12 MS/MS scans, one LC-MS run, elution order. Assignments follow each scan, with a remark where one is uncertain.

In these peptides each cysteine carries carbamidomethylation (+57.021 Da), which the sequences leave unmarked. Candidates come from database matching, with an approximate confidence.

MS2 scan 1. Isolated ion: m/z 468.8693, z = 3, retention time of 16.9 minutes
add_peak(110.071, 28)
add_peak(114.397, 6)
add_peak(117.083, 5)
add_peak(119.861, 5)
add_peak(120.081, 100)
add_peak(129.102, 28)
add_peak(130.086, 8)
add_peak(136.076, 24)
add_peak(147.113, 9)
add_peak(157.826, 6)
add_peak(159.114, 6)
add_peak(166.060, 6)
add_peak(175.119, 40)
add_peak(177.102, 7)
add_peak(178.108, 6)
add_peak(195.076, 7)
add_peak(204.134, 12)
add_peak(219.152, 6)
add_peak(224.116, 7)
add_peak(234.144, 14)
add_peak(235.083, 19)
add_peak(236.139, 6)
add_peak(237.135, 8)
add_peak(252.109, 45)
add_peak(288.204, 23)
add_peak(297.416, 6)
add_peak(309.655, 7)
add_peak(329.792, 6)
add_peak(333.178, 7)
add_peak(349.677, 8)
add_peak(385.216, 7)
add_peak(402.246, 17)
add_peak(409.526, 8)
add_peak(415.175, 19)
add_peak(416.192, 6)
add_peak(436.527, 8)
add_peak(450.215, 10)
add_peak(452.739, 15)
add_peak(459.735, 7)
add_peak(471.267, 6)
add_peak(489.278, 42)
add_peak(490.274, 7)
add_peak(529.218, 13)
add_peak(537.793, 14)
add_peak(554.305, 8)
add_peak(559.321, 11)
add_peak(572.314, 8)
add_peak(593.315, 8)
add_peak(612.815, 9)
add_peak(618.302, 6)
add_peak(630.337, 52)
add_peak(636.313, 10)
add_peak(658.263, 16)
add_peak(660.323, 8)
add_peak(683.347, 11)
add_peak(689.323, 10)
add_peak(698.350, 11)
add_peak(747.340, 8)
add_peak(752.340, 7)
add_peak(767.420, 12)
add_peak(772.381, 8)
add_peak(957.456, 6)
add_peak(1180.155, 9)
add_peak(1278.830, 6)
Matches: no confident match

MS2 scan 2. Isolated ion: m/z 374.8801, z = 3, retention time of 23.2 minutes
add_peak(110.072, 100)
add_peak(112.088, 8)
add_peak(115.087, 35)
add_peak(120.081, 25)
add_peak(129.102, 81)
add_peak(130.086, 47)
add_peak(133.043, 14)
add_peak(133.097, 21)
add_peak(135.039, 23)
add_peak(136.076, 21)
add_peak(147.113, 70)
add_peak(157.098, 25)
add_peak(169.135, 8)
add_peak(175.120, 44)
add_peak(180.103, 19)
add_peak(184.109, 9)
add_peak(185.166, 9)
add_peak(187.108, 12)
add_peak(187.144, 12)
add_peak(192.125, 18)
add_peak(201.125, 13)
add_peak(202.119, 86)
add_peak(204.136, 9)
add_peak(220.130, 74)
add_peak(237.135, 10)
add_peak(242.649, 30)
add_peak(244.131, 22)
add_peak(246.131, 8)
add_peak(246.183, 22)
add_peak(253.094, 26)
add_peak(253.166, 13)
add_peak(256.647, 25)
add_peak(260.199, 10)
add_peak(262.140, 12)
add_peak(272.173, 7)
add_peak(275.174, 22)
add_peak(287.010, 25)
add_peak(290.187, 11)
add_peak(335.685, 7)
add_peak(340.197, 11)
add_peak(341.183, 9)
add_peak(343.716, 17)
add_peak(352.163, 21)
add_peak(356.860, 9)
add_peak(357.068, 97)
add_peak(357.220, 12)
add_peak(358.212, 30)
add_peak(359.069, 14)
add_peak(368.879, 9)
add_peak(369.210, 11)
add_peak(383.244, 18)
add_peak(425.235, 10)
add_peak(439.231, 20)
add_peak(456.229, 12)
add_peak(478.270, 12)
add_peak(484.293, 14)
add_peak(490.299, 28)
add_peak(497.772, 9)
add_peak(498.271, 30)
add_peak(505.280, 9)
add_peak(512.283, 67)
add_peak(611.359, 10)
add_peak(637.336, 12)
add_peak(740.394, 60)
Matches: no reliable match

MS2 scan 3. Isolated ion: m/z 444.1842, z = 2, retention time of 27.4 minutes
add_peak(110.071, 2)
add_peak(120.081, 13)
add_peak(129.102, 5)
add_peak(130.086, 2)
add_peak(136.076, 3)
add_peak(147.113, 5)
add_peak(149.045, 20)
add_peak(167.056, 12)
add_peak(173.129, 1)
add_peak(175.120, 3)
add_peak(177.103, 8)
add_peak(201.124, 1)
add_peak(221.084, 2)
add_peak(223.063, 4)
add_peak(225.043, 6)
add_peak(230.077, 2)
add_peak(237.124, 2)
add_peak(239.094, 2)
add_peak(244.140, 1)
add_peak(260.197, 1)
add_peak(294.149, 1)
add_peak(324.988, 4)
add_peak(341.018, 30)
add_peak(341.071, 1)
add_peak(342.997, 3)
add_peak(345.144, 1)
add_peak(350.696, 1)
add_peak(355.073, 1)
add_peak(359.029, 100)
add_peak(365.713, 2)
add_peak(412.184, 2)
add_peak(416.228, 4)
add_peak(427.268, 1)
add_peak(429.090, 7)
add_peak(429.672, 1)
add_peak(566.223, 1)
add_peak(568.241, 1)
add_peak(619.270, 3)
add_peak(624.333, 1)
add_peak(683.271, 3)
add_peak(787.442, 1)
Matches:
1) GFDE[Dehydrated]YM[Oxidation]K [25%]
2) GFD[Dehydrated]EYM[Oxidation]K [10%]
Peak assignments, assuming the first: 120.08: imm F, 177.10: a2, 129.10: y1-H2O, 147.11: y1, 619.27: y5-CH4SO, 683.27: y5, 136.08: imm Y, 130.09: y1-NH3, 412.18: precursor-CH4SO 2+, 568.24: y4, 294.15: y2

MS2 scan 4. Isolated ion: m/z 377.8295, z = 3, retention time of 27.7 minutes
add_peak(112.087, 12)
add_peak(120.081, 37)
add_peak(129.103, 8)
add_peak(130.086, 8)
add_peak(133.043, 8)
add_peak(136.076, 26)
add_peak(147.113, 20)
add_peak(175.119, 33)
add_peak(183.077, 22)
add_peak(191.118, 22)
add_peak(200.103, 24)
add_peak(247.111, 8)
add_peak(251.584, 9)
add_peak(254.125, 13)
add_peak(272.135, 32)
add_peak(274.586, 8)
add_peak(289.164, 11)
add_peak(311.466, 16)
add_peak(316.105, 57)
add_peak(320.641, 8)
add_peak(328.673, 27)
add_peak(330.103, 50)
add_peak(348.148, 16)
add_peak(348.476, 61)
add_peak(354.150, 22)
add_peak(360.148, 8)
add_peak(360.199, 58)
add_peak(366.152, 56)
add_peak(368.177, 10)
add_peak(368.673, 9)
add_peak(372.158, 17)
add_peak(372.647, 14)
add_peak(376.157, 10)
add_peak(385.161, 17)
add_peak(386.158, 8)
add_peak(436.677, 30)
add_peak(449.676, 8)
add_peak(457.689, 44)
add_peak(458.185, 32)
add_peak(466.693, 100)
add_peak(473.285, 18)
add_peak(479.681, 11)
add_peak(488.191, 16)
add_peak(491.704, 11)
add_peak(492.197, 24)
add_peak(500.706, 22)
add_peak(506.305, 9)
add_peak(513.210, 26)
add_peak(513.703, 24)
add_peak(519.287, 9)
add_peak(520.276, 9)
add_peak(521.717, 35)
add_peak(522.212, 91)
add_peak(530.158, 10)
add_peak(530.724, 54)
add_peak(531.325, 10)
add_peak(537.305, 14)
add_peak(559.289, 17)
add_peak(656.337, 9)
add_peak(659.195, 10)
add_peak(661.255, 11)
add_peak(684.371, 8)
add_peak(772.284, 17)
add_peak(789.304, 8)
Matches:
1) AQYEEIANR + a calcium ion in place of two protons (+37.947 Da) (site open) [90%]
Peak assignments: 466.69: y7 2+, 522.21: y8-NH3 2+, 360.20: y3, 530.72: y8 2+, 457.69: y7-H2O 2+, 521.72: y8-H2O 2+, 175.12: y1, 458.19: y7-NH3 2+, 272.14: y2-NH3, 136.08: imm Y, 200.10: b2, 354.15: y8 3+, 183.08: b2-NH3, 473.29: y4, 772.28: b6, 372.16: precursor-NH3 3+, 385.16: y6 2+, 311.47: y7 3+, 112.09: imm R-NH3, 289.16: y2, 659.20: b5, 376.16: y6-H2O 2+, 320.64: y5 2+

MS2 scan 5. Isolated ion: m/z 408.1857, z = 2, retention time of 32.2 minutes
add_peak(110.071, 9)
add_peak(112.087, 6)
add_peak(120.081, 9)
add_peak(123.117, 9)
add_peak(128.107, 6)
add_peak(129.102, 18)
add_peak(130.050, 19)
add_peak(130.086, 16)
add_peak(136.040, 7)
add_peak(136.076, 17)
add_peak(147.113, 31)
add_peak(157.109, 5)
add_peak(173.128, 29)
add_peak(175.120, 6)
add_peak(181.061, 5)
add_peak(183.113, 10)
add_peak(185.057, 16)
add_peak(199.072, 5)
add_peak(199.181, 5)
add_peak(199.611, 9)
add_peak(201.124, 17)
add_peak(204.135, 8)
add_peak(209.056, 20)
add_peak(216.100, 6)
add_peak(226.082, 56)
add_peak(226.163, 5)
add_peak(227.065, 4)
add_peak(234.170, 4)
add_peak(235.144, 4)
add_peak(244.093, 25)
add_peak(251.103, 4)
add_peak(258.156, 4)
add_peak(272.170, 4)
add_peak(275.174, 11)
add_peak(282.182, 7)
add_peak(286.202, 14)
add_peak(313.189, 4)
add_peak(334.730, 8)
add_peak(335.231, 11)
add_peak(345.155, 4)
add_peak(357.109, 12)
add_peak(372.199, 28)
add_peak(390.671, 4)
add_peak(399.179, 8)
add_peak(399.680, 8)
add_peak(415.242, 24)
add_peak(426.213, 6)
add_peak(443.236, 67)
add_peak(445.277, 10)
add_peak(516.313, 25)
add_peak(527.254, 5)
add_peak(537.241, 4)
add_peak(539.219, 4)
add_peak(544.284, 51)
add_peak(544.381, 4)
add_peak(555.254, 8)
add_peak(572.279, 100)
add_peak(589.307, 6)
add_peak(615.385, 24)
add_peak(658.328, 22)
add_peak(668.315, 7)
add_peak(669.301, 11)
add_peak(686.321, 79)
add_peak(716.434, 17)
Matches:
1) ENAEQS[Dehydrated]R [75%]
2) ENEAQS[Dehydrated]R [5%]
3) ENAE[Dehydrated]QSR [5%]
Peak assignments, assuming the first: 572.28: y5, 686.32: y6, 226.08: b2-H2O, 372.20: y3, 244.09: b2, 669.30: y6-NH3, 555.25: y5-NH3, 399.18: precursor-H2O 2+, 668.32: y6-H2O, 175.12: y1, 112.09: imm R-NH3, 216.10: a2, 157.11: y1-H2O, 227.07: b2-NH3

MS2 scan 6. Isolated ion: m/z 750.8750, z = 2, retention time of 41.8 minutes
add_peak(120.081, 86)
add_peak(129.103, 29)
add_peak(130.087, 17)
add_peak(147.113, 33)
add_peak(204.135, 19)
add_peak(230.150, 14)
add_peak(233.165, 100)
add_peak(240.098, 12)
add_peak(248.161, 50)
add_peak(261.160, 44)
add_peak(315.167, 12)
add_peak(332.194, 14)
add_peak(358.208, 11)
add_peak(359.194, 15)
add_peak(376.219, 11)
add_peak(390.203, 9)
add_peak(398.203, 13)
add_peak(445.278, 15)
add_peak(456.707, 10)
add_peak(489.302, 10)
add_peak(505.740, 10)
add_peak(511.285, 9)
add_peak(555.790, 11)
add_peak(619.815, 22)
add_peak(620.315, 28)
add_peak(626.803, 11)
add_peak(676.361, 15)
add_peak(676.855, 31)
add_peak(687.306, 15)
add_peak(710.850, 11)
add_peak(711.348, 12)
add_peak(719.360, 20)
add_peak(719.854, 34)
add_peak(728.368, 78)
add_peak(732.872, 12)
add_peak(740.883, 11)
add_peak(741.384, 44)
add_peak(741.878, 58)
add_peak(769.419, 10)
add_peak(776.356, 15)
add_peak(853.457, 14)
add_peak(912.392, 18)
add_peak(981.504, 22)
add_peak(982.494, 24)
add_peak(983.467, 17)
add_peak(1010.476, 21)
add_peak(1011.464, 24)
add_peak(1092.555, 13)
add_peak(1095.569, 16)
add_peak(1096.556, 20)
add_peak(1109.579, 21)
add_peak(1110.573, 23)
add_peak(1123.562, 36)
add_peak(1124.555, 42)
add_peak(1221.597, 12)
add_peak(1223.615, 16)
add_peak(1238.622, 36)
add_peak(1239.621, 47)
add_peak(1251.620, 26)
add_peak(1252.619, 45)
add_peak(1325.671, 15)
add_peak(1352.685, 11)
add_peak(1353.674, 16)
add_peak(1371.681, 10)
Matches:
1) FLEQQNKVLDTK and a potassium ion in place of a proton (+37.956 Da), position not fixed by the fragments [90%]
Peak assignments: 233.17: a2, 120.08: imm F, 741.88: precursor-H2O 2+, 248.16: y2, 261.16: b2, 147.11: y1, 129.10: y1-H2O, 130.09: y1-NH3, 1353.67: y11, 230.15: y2-H2O, 390.20: b3

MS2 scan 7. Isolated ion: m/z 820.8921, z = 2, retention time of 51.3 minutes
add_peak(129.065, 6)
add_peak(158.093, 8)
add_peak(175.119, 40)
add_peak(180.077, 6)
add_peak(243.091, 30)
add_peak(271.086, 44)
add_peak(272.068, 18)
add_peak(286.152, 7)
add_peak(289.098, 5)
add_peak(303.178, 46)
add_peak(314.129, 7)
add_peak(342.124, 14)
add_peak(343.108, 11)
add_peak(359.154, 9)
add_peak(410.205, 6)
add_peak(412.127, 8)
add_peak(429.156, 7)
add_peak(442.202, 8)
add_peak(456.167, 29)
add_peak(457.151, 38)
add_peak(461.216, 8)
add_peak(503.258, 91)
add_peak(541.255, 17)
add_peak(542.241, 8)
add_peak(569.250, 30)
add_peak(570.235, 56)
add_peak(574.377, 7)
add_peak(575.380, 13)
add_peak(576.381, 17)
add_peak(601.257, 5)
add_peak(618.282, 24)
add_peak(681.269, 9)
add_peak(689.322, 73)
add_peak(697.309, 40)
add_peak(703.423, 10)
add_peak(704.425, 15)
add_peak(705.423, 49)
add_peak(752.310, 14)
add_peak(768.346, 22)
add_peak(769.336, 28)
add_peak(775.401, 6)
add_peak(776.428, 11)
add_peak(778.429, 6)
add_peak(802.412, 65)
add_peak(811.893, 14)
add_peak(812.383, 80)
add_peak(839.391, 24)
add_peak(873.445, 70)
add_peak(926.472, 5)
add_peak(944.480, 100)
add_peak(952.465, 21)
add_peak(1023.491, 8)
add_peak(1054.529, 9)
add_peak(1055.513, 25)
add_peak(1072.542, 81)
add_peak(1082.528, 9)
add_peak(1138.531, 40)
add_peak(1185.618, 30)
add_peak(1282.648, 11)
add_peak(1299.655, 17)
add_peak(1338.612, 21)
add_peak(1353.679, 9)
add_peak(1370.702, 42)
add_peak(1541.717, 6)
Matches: unassigned

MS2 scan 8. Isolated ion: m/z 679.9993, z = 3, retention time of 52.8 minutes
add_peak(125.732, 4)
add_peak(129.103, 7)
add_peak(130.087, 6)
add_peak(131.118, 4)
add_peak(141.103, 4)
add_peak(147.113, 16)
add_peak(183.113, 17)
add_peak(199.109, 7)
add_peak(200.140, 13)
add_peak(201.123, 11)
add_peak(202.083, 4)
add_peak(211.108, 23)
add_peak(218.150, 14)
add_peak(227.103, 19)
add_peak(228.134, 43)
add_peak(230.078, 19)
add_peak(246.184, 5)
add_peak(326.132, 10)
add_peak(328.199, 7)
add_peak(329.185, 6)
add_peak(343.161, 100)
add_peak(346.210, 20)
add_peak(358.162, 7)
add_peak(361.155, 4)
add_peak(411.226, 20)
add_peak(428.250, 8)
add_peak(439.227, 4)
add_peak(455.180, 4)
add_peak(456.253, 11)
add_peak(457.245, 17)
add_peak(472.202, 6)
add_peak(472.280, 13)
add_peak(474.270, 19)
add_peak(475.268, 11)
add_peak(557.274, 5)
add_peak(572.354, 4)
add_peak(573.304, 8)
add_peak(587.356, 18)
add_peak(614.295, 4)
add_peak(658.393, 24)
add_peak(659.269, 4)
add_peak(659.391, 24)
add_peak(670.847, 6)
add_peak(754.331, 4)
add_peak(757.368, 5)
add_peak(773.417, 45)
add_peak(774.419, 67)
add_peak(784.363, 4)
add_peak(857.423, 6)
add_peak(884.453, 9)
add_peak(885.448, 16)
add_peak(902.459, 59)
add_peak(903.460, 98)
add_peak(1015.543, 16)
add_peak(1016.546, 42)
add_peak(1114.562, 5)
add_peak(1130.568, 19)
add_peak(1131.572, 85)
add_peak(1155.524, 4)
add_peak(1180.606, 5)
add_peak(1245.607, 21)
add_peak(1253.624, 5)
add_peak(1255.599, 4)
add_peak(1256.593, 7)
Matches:
1) PEVTCVVVDVSHEDPEVK [55%]
Peak assignments: 227.10: b2, 147.11: y1, 472.28: y4, 884.45: b8, 199.11: a2, 129.10: y1-H2O, 130.09: y1-NH3, 1253.62: y11, 246.18: y2

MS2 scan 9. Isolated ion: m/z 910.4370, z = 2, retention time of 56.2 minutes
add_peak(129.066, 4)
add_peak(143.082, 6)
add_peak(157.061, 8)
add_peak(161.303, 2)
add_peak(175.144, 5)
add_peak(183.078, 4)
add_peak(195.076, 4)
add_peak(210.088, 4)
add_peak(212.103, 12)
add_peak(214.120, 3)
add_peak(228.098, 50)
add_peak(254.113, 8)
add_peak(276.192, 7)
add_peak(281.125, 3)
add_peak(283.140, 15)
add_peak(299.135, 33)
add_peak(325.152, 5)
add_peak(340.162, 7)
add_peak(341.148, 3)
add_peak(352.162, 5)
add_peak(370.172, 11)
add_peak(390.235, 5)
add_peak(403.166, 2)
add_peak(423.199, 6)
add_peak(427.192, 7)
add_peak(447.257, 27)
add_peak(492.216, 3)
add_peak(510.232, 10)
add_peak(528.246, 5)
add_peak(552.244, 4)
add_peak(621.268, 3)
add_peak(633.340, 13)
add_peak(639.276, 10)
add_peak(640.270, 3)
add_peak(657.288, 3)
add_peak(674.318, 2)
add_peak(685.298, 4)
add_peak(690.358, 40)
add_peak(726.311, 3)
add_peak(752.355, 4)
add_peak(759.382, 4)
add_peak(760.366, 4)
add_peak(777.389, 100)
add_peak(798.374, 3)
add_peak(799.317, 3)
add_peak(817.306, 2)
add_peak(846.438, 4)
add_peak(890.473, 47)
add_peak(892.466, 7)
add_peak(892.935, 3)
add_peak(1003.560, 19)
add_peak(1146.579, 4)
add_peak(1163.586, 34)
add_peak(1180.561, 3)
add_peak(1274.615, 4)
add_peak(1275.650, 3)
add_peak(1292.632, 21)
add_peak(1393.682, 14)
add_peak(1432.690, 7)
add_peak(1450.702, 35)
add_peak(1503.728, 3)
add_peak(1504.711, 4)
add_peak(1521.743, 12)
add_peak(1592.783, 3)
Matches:
1) NPQSTEPVLGGGEPPFHG [80%]
Peak assignments: 1163.59: y12, 1292.63: y13, 1393.68: y14, 212.10: b2, 510.23: b5-H2O, 639.28: b6-H2O, 340.16: b3, 427.19: b4, 528.25: b5, 195.08: b2-NH3, 1274.62: y13-H2O, 657.29: b6

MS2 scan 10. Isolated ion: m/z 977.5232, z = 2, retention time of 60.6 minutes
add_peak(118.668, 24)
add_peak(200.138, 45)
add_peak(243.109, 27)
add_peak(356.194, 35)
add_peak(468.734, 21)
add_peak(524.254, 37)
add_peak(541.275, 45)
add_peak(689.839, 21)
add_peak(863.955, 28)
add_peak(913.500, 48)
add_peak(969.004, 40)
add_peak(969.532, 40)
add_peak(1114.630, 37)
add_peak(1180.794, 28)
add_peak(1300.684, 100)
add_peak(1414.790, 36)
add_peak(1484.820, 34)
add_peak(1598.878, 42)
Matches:
1) NLQNAIADAEQRGELALK [90%]
Peak assignments: 1300.68: y12, 200.14: a2, 541.28: b5, 1598.88: y15, 969.00: precursor-NH3 2+, 1114.63: y10, 524.25: b5-NH3, 356.19: b3, 1484.82: y14, 863.96: y16 2+, 243.11: QN internal

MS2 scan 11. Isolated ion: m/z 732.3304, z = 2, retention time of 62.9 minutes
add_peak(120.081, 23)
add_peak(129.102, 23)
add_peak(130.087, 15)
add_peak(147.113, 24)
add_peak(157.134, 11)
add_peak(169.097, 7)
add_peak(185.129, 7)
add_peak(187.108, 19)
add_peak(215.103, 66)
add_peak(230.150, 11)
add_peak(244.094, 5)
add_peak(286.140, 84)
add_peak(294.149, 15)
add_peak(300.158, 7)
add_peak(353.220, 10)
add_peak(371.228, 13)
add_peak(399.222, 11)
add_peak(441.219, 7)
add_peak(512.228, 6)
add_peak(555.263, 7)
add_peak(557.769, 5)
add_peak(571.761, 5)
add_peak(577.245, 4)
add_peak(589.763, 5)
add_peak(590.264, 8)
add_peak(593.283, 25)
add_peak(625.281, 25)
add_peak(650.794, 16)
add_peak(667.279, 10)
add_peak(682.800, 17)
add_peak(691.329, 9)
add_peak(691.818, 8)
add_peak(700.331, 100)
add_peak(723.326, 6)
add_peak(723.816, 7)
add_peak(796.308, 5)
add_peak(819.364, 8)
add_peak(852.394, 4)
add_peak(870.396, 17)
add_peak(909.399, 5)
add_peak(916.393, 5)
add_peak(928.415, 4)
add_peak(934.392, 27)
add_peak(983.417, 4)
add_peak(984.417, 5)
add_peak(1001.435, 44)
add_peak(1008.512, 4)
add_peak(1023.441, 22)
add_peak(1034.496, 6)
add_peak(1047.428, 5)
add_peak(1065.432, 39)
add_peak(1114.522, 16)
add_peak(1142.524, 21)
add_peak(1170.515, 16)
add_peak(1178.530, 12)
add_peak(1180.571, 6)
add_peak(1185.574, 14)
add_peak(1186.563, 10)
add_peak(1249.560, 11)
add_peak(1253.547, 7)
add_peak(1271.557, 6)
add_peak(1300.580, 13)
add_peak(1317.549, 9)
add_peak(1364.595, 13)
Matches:
1) VDALMDEINFM[Oxidation]K with a sodium ion in place of a proton (+21.982 Da); the site is not settled [90%]
Peak assignments: 700.33: precursor-CH4SO 2+, 286.14: b3, 215.10: b2, 1001.44: y8-CH4SO, 1065.43: y8, 934.39: y7, 625.28: y10 2+, 593.28: y10-CH4SO 2+, 147.11: y1, 129.10: y1-H2O, 120.08: imm F, 1023.44: b9, 1142.52: a10, 187.11: a2, 870.40: y7-CH4SO, 682.80: y11 2+, 650.79: y11-CH4SO 2+, 1114.52: y9-CH4SO, 1170.52: b10, 294.15: y2, 130.09: y1-NH3, 1300.58: y11-CH4SO, 371.23: a4, 1364.60: y11, 1178.53: y9, 230.15: y2-CH4SO, 399.22: b4, 1249.56: y10, 157.13: AL-CO internal, 1317.55: b11, 819.36: y6, 723.82: precursor-NH3 2+, 1253.55: b11-CH4SO, 300.16: DAL internal, 441.22: y3, 555.26: y4, 185.13: AL internal, 723.33: precursor-H2O 2+, 589.76: y9 2+, 796.31: b7, 1047.43: y8-H2O, 909.40: b8, 916.39: y7-H2O

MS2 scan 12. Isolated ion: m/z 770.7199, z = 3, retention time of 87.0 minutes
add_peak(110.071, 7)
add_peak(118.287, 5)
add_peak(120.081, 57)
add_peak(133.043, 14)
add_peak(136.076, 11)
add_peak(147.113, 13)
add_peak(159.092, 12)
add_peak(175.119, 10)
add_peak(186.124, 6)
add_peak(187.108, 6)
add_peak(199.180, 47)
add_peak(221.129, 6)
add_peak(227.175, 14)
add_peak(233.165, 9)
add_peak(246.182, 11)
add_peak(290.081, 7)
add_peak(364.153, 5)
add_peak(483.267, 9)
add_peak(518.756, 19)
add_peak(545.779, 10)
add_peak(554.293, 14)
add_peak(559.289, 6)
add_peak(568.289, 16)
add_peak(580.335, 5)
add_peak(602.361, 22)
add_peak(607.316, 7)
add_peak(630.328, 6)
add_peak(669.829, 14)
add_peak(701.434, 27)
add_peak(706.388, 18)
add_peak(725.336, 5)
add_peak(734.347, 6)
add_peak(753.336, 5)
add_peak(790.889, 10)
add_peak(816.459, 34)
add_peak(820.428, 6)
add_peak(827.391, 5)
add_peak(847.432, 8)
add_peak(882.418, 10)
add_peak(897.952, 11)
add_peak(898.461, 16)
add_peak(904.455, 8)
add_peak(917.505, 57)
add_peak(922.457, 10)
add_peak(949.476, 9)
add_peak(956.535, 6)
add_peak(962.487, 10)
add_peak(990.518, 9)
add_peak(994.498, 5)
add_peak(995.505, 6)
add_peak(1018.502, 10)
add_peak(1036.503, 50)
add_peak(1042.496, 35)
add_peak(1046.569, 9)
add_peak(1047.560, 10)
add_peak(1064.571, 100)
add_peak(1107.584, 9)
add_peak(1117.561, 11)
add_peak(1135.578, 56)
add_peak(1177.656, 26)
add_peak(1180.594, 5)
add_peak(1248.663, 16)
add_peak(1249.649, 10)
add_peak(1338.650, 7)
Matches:
1) LLCETLLEPGCQLESLWVK, carrying a sodium ion in place of a proton (+21.982 Da) at an undetermined site [90%]
Peak assignments: 199.18: a2, 1042.50: y17 2+, 898.46: y15 2+ 13C, 133.04: imm C(cam), 227.18: b2, 147.11: y1, 159.09: imm W, 246.18: y2, 897.95: y15 2+, 962.49: y16 2+, 790.89: y13 2+, 847.43: y14 2+, 995.51: b8 13C, 734.35: y12 2+, 994.50: b8, 725.34: y12-H2O 2+

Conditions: Source organism: Homo sapiens. The proteins underwent trypsin digestion. Instrument: Orbitrap Exploris 480; fragmentation: HCD.